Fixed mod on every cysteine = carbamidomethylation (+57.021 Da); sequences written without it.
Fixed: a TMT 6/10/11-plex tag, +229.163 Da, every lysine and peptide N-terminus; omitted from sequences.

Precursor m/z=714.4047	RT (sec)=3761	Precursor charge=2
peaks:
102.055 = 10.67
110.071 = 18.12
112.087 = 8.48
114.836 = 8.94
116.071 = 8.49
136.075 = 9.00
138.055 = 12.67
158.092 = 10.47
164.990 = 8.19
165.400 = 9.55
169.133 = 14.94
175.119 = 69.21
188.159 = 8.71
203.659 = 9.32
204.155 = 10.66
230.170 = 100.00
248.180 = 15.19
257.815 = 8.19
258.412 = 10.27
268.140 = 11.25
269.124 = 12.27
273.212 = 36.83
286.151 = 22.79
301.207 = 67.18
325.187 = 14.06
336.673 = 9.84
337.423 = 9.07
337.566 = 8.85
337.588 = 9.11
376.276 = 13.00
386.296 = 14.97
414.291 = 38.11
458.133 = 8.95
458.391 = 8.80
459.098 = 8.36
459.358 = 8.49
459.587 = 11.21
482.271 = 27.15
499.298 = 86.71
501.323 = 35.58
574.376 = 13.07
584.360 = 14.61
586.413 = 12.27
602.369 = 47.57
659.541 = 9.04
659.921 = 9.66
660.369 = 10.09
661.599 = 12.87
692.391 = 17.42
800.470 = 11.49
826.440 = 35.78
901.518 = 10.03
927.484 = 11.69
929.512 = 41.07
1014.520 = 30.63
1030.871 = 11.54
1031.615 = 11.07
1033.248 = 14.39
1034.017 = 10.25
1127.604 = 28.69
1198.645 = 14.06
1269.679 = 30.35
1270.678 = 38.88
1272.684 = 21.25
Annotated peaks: 175.119 y1, 499.298 y4, 826.440 y7, 927.484 y8, 1014.520 y9, 1127.604 y10, 301.207 b1, 414.291 b2, 501.323 b3, 602.369 b4, 800.470 b6, 929.512 b7, 158.092 y1-NH3, 286.151 y2-NH3, 482.271 y4-NH3, 584.360 b4-H2O, 273.212 a1, 386.296 a2, 574.376 a4, 901.518 a7, 325.187 internal PVQ, 102.055 immonium E, 112.087 immonium R-NH3, 230.170 cleaved tag
Top candidate: ALSTPTEPVQR (99%)
Chemical formula: C59[13C]4H107N16[15N]O20
Monoisotopic mass: 1426.7983 Da
Precursor mass error: -2.4 ppm
Protein's organism: Mus musculus
Neutral mass: 1426.795 Da

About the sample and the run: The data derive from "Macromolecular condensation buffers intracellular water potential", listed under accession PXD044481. organism=Mus musculus. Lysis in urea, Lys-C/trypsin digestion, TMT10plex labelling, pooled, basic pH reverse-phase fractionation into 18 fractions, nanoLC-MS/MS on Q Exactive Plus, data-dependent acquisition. Experimental condition: material: primary lung fibroblasts; tmt channels: control, hypoosmotic, hyperosmotic, low temperature, high temperature (duplicates) mixed in one run. Proteolytic enzyme: trypsin. The method of fragmentation was HCD.